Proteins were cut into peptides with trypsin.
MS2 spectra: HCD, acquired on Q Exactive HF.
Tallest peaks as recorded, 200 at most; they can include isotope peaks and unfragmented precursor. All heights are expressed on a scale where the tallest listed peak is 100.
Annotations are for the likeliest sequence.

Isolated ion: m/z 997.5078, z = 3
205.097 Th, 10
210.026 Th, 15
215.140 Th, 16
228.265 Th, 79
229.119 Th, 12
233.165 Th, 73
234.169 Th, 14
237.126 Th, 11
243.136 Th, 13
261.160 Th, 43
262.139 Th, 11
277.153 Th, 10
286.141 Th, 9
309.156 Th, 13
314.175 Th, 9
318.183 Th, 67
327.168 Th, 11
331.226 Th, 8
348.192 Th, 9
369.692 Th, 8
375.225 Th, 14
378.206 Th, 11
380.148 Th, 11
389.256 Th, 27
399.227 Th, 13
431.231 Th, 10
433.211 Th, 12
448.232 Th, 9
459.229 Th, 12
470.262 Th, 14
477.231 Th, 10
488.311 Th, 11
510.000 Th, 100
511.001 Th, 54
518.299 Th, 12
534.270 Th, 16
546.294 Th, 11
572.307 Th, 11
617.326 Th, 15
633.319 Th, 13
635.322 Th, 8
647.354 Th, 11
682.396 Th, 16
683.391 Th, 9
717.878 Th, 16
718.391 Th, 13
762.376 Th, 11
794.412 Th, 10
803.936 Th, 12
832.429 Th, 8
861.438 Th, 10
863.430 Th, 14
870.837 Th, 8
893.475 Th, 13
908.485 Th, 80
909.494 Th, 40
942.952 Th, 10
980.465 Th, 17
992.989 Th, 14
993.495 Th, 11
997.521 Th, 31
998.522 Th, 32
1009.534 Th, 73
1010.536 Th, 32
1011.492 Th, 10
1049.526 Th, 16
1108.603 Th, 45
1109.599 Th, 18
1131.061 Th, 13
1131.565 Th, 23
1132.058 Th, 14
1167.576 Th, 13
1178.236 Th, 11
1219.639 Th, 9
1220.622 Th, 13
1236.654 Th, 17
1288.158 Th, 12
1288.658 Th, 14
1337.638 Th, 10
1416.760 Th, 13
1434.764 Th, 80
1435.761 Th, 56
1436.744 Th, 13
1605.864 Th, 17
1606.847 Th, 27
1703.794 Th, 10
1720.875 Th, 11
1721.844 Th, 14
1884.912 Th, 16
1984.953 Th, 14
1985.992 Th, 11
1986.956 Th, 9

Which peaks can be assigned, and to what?
262.139 (y2), 375.225 (y3), 488.311 (y4), 682.396 (y5), 908.485 (y7), 1009.534 (y8), 1108.603 (y9), 1236.654 (y10), 1434.764 (y12), 717.878 (y12(2+)), 1720.875 (y15), 1984.953 (y17), 992.989 (y17(2+)), 1049.526 (y18(2+)), 1131.061 (y19(2+)), 261.160 (b2), 318.183 (b3), 546.294 (b5), 893.475 (b8), 794.412 (y6-NH3), 1219.639 (y10-NH3), 1416.760 (y12-H2O), 233.165 (a2), 518.299 (a5), 205.097 (int FG), 215.140 (int LT), 229.119 (int VE), 243.136 (int EL), 277.153 (int YL), 286.141 (int GVE), 309.156 (int PTQ-H2O), 314.175 (int ELA), 327.168 (int PTQ), 348.192 (int LAY), 378.206 (int YLT), 380.148 (int TYD), 399.227 (int GVEL), 433.211 (int FGVE), 534.270 (int PEH(+57.02)I), 647.354 (int PEH(+57.02)II), 762.376 (int PEH(+57.02)IID), 234.169 (a2 iso1), 909.494 (y7 iso1), 993.495 (y17(2+) iso1), 1010.536 (y8 iso1), 1109.599 (y9 iso1), 1131.565 (y19(2+) iso1), 1132.058 (y19(2+) iso2), 1435.761 (y12 iso1)

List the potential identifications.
{"LFGVELAYLTYDGNPTQVTPEH(+57.02)IIDK": "very likely"}